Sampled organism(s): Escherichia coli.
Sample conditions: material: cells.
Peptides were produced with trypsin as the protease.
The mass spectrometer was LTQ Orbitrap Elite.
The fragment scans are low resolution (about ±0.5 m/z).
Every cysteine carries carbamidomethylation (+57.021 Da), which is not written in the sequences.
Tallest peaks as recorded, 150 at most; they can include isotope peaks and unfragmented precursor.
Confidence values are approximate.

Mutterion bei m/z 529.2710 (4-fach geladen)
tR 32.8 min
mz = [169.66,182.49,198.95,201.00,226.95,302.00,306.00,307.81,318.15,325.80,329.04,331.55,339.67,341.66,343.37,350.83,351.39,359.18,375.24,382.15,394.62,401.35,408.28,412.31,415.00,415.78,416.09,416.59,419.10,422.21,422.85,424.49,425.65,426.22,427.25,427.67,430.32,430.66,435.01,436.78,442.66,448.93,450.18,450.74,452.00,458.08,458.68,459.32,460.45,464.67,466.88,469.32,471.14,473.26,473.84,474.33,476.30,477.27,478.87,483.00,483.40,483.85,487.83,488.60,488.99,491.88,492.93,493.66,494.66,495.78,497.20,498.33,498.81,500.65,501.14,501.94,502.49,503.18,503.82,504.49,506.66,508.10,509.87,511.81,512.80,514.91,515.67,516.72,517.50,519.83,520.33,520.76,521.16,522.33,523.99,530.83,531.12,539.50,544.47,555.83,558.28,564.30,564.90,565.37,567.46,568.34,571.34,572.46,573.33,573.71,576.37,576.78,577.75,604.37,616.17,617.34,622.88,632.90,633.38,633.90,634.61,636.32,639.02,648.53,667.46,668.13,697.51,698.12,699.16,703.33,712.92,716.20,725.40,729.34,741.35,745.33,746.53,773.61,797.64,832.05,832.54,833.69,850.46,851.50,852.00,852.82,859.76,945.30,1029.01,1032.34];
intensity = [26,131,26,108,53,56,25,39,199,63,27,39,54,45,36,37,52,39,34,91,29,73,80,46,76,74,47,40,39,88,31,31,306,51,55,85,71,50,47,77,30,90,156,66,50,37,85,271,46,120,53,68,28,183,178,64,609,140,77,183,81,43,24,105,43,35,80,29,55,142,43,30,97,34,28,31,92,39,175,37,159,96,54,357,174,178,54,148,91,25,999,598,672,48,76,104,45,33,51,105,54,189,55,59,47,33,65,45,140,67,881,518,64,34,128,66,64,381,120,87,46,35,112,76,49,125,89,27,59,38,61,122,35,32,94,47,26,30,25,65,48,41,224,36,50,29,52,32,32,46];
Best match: EAKGFTSEITVTSN[Deamidated]GKSASAK
ID confidence: 90%
Modifications: deamidation on N14
Calculated monoisotopic mass: 2113.0539 Da
Explained intensity: 20%
Bonds covered: 6 of 20
Taxon: Escherichia coli
Neutral mass: 2113.055 Da
Residues the ladder does not order: E1-A2, K3-T6, E8-I9, T10-V11, T12-S13, N14-K21
Fragment matches: 382.15 y8^2+ | 476.30 y10^2+ | 576.37 y12^2+ | 697.51 y14^2+ | 741.35 y15^2+ | 201.00 b2 | 318.15 y10^3+ or b6^2+ | 425.65 b8^2+ or y9^2+ | 573.33 y6-18 or b11-18^2+ | 632.90 y13^2+ or b12^2+ | 850.46 y9 or b8